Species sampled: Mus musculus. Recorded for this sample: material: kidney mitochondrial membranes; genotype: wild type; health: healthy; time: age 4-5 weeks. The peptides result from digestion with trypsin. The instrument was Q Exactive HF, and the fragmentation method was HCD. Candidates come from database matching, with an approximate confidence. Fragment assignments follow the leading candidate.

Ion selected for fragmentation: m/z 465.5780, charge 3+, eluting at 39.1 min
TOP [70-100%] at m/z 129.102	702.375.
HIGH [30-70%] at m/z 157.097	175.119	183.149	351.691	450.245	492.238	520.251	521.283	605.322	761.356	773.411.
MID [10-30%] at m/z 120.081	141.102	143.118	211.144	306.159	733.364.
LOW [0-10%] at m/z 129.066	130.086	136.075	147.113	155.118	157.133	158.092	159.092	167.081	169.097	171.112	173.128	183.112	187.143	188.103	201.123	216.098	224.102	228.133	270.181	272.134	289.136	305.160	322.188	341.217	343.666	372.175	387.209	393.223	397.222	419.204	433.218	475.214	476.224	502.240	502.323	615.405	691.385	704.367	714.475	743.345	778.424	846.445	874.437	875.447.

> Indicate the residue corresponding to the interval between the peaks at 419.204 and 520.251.
Peak-to-peak difference 101.047; matches threonine (T), residue mass 101.048.

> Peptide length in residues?
The peptide is 13 residues long.

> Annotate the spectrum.
120.08 imm F | 158.09 y1-NH3 | 175.12 y1 | 272.13 b2 | 305.16 y2-NH3 | 322.19 y2 | 343.67 b6-H2O²⁺ | 372.18 b7-H2O²⁺ | 393.22 y3 | 419.20 b3 | 433.22 y4-NH3 | 450.25 y4 | 502.24 b4-H2O | 520.25 b4 | 521.28 y5 | 691.39 y7 | 733.36 a7 | 743.35 b7-H2O | 761.36 b7 | 778.42 y8 | 846.45 a8 | 874.44 b8

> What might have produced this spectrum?
RDFTPSGIAGAFR
Probability correct: 0.99